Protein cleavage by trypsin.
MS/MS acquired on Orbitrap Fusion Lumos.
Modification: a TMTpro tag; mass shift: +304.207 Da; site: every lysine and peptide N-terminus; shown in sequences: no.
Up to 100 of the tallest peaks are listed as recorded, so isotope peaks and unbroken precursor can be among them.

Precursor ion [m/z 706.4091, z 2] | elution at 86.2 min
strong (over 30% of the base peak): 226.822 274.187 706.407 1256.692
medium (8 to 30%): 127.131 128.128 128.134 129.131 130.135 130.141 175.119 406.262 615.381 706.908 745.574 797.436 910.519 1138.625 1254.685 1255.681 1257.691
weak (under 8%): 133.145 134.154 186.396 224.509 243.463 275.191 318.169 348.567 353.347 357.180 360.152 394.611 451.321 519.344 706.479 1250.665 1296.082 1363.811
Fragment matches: y1 +R at 175.12, y2 +V at 274.19, y5 +LLD at 615.38, b1 +T at 406.26, b2 +L at 519.34, b4 +YD at 797.44, b5 +L at 910.52, b7 +LD at 1138.63, parent²⁺ at 706.41, reporter at 127.13, reporter at 128.13, reporter at 128.13, reporter at 129.13, reporter at 130.14, reporter at 130.14, reporter at 133.15, reporter at 134.15, y2 13C at 275.19, parent²⁺ 13C at 706.91
ID: TLYDLLDVR 0.99
Mods: only the fixed ones; Elemental formula: C58[13C]7H107N13[15N]2O19; Error: -0.5 ppm; Bond coverage: 6 of 8; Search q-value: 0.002; Neutral mass: 1410.804 Da